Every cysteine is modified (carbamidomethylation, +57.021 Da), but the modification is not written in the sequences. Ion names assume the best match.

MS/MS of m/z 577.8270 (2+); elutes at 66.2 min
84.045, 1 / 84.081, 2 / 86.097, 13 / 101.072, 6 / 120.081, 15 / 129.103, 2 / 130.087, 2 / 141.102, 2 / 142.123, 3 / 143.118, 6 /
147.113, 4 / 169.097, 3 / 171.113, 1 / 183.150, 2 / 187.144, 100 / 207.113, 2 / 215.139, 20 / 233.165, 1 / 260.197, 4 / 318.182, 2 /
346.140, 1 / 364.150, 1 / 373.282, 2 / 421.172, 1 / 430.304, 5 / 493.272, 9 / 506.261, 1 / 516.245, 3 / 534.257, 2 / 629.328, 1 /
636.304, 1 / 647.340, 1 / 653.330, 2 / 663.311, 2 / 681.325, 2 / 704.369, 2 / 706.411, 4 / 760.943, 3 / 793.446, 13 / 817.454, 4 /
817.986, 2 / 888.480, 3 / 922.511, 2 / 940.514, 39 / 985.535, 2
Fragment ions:
  147.113 y1
  260.197 y2
  373.282 y3
  430.304 y4
  706.411 y6
  793.446 y7
  940.514 y8
  215.139 b2
  129.103 y1-H2O
  130.087 y1-NH3
  922.511 y8-H2O
  187.144 a2
  318.182 internal-FGL
  346.140 internal-FSE-H2O
  364.150 internal-FSE
  421.172 internal-SEFG
  84.045 imm(E-H2O)
  84.081 imm(K-NH3)
  86.097 imm(L/I)
  120.081 imm(F)
Peptide: TIFSEFGLLK - 99%
Modified residues: none
Chemical formula: C56H87N11O15
Precursor mass error: +1.0 ppm
Share of listed intensity explained: 77%
Bond coverage: 7 of 9
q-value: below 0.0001
Protein: Adenylosuccinate lyase (purB, A0A6L9JF32)
Taxon: Photorhabdus laumondii
Precursor neutral mass: 1153.639 Da
Order not fixed by the main ion series: T1-I2, E5-F6
Looks chimeric with: GIPALEEWLK (2+), giving b2 171.113, y5 704.369, y6 817.454, y7 888.480, y8 985.535

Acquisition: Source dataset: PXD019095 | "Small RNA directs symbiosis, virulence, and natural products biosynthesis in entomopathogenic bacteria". Sample from Photorhabdus laumondii. The sample was digested using trypsin. Mass spectrometer used: Q Exactive.